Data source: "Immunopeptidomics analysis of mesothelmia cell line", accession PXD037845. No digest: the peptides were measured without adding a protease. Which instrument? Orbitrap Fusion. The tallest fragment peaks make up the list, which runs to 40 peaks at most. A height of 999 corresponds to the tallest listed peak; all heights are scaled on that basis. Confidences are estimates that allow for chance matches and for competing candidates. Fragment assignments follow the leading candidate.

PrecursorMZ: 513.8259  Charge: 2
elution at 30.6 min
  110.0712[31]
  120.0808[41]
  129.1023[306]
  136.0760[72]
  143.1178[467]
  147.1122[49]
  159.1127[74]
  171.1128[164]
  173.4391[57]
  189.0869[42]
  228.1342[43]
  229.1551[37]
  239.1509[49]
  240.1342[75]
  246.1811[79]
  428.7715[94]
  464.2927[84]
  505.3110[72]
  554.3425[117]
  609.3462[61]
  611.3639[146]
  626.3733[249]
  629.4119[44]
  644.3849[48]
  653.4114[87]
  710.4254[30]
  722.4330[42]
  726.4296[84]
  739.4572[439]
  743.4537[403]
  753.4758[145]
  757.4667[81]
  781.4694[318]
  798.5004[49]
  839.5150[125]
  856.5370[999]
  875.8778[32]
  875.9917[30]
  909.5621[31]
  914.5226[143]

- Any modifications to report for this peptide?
  Modifications to report: none.

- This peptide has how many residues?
  A total of 9 residues.

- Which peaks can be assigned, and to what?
  y2 +KV 246.1811, y5 +RVQ 629.4119, y6 +N 743.4537, y7 +I 856.5370, y7 2+ 428.7715, b2 +AV 171.1128, b5 +INR 554.3425, b6 +V 653.4114, b7 +Q 781.4694, b8 +K 909.5621, y2-NH3 229.1551, y6-NH3 726.4296, y7-NH3 839.5150, a2 143.1178, a7 753.4758, p-NH3 2+ 505.3110, int IN 228.1342

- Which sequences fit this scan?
  AVINRVQKV
Estimated confidence: near certain, 99%

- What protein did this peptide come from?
  Tumor necrosis factor receptor superfamily member 27 (EDA2R, Q9HAV5), residues 65 to 73.

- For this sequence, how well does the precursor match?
  Error +2.6 ppm vs. calculated m/z 513.8246.

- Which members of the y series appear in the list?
  y2, y5, y6 and y7.